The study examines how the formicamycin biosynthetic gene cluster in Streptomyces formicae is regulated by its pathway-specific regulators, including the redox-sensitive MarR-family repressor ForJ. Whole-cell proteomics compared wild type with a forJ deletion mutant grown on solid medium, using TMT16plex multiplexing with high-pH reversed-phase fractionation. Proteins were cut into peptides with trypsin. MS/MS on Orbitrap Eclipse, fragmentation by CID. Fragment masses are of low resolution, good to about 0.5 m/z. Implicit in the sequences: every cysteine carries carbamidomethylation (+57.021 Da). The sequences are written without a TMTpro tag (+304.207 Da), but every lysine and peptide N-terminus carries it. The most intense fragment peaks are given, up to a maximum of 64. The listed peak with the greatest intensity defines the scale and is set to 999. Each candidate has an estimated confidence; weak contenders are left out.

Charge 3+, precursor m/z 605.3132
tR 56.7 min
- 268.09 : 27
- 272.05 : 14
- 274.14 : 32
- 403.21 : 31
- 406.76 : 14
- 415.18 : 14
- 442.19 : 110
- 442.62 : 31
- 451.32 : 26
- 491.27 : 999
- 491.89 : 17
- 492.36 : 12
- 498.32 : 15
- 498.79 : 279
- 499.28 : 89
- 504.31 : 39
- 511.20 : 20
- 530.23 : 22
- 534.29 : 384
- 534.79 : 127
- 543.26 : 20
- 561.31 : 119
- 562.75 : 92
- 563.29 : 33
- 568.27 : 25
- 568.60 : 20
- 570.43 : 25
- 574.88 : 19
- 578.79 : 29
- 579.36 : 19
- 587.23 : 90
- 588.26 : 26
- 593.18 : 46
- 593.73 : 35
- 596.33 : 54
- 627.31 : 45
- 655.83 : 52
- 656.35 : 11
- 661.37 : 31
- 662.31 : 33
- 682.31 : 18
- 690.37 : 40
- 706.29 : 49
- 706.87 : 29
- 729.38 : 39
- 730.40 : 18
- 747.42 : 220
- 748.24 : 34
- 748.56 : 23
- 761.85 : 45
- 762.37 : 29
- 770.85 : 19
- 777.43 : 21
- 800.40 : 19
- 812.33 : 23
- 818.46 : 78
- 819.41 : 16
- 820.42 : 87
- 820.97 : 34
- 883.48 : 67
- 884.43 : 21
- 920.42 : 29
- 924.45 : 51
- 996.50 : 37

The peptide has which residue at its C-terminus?
It is arginine (R).

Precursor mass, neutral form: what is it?
1812.918 Da, from (m/z − 1.00728) × 3.

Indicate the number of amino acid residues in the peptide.
Length: 15 residues.

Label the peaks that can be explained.
274.14 = y2 +VR; 403.21 = y3 +E; 504.31 = y4 +T; 561.31 = y5 +G; 690.37 = y6 +E; 747.42 = y7 +G; 818.46 = y8 +A; 662.31 = y13^2; 491.27 = b2 +AD; 883.48 = b6; 442.19 = b6^2; 996.50 = b7 +I; 498.79 = b7^2; 534.29 = b8^2 +A; 562.75 = b9^2 +G; 627.31 = b10^2 +E; 655.83 = b11^2 +G; 820.42 = b14^2 +TEV; 729.38 = y7-H2O; 730.40 = y7-H2O isotope; 748.24 = y7 isotope; 819.41 = y8 isotope; 884.43 = b6 isotope

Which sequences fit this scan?
ADGTYAIAGEGTEVR
Assignment confidence: 99%

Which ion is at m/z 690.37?
Peak at m/z 690.37, assigned y6: the last 6 residues (EGTEVR), charge 1+.

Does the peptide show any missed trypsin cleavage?
No missed cleavages.

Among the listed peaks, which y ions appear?
y2, y3, y4, y5, y6, y7, y8 and y13.